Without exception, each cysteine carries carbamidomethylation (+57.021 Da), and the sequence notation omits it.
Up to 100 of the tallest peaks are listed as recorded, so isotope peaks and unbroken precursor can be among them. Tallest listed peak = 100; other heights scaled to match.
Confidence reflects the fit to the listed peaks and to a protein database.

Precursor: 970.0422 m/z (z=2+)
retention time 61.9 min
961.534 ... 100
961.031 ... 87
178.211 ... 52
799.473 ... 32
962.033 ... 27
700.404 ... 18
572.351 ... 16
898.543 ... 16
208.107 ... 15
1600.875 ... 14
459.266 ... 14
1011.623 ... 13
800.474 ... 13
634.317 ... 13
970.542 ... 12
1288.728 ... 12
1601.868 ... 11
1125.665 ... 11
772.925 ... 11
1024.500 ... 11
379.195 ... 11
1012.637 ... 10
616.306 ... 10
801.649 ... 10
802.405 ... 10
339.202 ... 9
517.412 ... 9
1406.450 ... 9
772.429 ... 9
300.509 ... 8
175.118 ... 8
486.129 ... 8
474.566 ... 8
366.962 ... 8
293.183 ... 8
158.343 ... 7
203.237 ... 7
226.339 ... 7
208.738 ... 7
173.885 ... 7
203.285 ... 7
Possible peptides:
* QPIGPGTYNLVVQLGNLR, near certain
Mods: none
Formula: C87H143N25O25
Precursor error: +0.6 ppm
Matched intensity: 70%
Bonds covered: 11 of 17
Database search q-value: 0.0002
Measured neutral mass: 1938.070 Da
Annotated peaks: y1 at 175.118, b2-H2O at 208.107, b3 at 339.202, b4-NH3 at 379.195, y4 at 459.266, y5 at 572.351, b7-NH3 at 634.317, y6 at 700.404, y14^2 at 772.429, y14^2 13C at 772.925, y7 at 799.473, y7 13C at 800.474, y8 at 898.543, precursor-H2O^2 at 961.031, precursor-H2O^2 13C at 961.534, precursor-H2O^2 13C2 at 962.033, y9 at 1011.623, b10-NH3 at 1024.500, y10 at 1125.665, y11 at 1288.728, y15 at 1600.875, y15 13C at 1601.868

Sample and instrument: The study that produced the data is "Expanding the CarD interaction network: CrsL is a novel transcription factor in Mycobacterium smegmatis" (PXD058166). The sample material stems from Mycolicibacterium smegmatis. Sample details: material: cells; genotype: wild type (untagged); time: stationary phase (24 h); medium: Middlebrook 7H9 with 0.2% glycerol and 0.05% Tween 80; extract: anti-FLAG immunoprecipitation eluate. The enzyme used for digestion was trypsin. Data were collected with HCD fragmentation on Orbitrap Fusion Lumos.